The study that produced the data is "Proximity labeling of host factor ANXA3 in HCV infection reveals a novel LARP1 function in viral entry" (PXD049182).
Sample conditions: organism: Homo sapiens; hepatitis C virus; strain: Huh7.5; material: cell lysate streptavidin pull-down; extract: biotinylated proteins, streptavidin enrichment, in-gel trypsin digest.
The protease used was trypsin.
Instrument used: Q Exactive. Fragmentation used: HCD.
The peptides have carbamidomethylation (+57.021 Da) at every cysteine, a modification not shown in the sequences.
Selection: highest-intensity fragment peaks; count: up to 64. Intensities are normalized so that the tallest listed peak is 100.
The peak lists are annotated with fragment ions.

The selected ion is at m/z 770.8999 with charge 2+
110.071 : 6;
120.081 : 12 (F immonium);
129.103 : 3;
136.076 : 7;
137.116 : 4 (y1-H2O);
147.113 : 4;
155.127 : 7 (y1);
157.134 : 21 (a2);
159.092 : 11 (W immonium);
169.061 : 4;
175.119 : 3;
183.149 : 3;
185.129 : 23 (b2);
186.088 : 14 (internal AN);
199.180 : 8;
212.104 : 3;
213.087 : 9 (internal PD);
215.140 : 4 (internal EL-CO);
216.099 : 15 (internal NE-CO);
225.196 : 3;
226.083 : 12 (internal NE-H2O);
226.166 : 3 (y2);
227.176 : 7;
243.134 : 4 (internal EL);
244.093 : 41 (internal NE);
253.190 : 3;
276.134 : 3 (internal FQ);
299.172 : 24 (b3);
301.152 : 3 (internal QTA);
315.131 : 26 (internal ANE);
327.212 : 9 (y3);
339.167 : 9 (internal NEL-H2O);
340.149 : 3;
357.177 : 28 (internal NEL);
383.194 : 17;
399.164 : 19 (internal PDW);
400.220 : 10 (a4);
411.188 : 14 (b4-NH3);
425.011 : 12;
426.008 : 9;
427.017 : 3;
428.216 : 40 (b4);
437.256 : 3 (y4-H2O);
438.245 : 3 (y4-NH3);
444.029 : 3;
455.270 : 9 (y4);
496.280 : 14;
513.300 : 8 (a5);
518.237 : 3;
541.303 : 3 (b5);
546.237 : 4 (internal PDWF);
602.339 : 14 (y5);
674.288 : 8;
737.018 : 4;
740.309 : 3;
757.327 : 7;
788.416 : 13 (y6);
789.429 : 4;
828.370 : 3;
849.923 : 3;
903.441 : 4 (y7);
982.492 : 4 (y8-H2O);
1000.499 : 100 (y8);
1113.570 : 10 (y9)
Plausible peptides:
* LANELPDWFQTAK[Label:13C(6)15N(2)] 0.99
Molecular formula: C65[13C]6H105N15[15N]2O21
Monoisotopic mass: 1539.7813 Da
Precursor mass error: +2.6 ppm
Cleavages seen: 11 of 12
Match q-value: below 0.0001
Observed mass: 1539.785 Da
Stretches of unproven order: L1-A2